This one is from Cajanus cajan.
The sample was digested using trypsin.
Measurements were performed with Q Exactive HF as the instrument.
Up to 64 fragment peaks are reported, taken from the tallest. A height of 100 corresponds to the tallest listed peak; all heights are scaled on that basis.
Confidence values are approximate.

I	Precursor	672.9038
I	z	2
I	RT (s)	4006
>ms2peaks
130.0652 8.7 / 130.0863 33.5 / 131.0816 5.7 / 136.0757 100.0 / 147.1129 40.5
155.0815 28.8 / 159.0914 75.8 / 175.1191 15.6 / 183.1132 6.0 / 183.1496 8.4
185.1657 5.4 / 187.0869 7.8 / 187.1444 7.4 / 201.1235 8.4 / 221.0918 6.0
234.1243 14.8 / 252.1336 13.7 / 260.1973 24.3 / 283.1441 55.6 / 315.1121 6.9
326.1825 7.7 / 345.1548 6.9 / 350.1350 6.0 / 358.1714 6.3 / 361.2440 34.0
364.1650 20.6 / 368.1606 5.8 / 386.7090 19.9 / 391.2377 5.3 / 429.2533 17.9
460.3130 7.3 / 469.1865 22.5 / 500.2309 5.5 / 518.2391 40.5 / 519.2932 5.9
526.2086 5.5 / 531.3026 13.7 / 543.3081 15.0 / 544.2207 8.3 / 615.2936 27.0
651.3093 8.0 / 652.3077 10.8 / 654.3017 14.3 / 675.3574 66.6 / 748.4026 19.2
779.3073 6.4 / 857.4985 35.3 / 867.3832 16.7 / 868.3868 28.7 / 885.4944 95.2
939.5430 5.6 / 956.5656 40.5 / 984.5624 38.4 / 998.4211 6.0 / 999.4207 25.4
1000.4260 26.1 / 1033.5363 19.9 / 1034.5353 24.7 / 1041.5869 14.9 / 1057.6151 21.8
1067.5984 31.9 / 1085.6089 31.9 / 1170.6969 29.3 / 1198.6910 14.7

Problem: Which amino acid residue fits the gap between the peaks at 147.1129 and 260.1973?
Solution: The two peaks differ by 113.0844; this matches leucine or isoleucine (L/I), residue mass 113.0841.

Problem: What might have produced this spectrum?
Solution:
1. RQVFSGPIVTLK 0.99

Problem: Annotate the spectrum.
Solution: 147.1129 -> y1 +K, 260.1973 -> y2 +L, 361.2440 -> y3 +T, 460.3130 -> y4 +V, 531.3026 -> b4, 675.3574 -> b6 +SG, 386.7090 -> b7++ +P, 885.4944 -> b8 +I, 984.5624 -> b9 +V, 1085.6089 -> b10 +T, 543.3081 -> b10++, 1198.6910 -> b11 +L, 130.0863 -> y1-NH3, 1170.6969 -> y11-H2O, 1067.5984 -> b10-H2O, 857.4985 -> a8, 956.5656 -> a9, 1057.6151 -> a10
Probable second peptide in the scan: SAWMTDEEFAR (2+, m/z 671.79): 175.1191 -> y1, 345.1548 -> b3, 651.3093 -> y5, 867.3832 -> y7, 998.4211 -> y8